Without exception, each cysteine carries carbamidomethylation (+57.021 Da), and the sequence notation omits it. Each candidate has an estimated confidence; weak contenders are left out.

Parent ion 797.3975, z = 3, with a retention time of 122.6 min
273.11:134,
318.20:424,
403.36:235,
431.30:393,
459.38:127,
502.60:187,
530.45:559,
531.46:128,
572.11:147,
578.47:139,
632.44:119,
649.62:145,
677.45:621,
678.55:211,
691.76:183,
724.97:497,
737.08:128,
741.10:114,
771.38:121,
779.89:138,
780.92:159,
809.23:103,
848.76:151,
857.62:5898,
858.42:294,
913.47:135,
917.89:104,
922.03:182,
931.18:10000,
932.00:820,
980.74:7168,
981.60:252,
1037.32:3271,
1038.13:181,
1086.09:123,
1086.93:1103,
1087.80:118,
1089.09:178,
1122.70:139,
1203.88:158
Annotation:
ion	m/z
y15++	857.62
y16++ +F	931.18
y17++ +V	980.74
y18++ +L	1037.32
y19++ +V	1086.93
y19+++	724.97
b3 +FAV	318.20
b4 +L	431.30
b5 +V	530.45
b6 +F	677.45
a4	403.36
b5 13C	531.46
b6 13C	678.55
Peptide call: FAVLVFPGSNCDR[+10.0083]DMFNAAIK[+8.0142]
Reliability: good, 90%
PTMs: a heavy SILAC label on R13 and a heavy SILAC label on K21
Chemical formula: C94[13C]12H162N22[15N]6O30S2
Monoisotopic mass: 2389.1678 Da
Precursor mass error: +1.2 ppm
Cleavages seen: 5 of 20
Protein match: Phosphoribosylformylglycinamidine synthase subunit PurQ (purQ, P65904)
Order not shown by the fragments: F1-A2, P7-K21

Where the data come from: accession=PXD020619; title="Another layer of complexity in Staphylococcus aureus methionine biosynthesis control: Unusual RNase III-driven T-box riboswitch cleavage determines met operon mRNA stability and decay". Material from Staphylococcus aureus subsp. aureus str. Newman was analysed. Digest: trypsin. Ion dissociation was performed by CID. The fragment scans are low resolution (about ±0.5 m/z).